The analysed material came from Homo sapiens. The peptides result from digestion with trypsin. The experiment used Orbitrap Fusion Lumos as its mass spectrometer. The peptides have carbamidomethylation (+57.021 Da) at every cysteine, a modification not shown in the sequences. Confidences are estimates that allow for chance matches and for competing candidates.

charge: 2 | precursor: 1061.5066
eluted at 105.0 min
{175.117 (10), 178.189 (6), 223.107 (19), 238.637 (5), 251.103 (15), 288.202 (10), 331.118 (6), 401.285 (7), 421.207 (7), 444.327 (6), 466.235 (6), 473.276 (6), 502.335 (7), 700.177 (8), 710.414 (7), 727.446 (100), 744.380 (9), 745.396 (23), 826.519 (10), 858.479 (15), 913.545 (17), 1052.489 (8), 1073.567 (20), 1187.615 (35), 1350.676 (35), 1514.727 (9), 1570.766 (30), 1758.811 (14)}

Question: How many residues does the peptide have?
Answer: The peptide has 18 residues.

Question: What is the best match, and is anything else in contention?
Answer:
1. SYIGMGYYNCSVPQTILR [0.99]

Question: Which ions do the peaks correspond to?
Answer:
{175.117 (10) y1, 178.189 (6) unknown, 223.107 (19) a2, 238.637 (5) unknown, 251.103 (15) b2, 288.202 (10) y2, 331.118 (6) unknown, 401.285 (7) y3, 421.207 (7) b4, 444.327 (6) unknown, 466.235 (6) unknown, 473.276 (6) unknown, 502.335 (7) y4, 700.177 (8) unknown, 710.414 (7) y6-NH3, 727.446 (100) y6, 744.380 (9) unknown, 745.396 (23) unknown, 826.519 (10) y7, 858.479 (15) unknown, 913.545 (17) y8, 1052.489 (8) prec-H2O²⁺, 1073.567 (20) y9, 1187.615 (35) y10, 1350.676 (35) y11, 1514.727 (9) unknown, 1570.766 (30) y13, 1758.811 (14) y15}